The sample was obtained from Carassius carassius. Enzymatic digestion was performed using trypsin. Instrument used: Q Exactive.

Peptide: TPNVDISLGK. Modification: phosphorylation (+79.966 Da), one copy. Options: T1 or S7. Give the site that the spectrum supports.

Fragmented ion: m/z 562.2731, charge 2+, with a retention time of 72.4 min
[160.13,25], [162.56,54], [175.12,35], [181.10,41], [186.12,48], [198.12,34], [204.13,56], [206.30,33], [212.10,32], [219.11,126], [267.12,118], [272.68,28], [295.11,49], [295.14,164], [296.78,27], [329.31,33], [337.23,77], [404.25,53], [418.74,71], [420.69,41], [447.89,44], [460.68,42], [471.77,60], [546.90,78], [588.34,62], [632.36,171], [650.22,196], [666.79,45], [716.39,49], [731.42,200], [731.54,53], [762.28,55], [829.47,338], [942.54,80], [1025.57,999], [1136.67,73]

Placement on T1 fits y9++ at 471.77, y6+ at 632.36 and y7+ at 731.42; placement on S7 does not. The modification is located at T1, i.e. T(+79.97)PNVDISLGK.

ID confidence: 0.99
Explained peaks:
181.10 → b2-H3PO4+
186.12 → y2-H2O+
204.13 → y2+
295.14 → b3-H3PO4+
404.25 → y4+
471.77 → y9++
632.36 → y6+
731.42 → y7+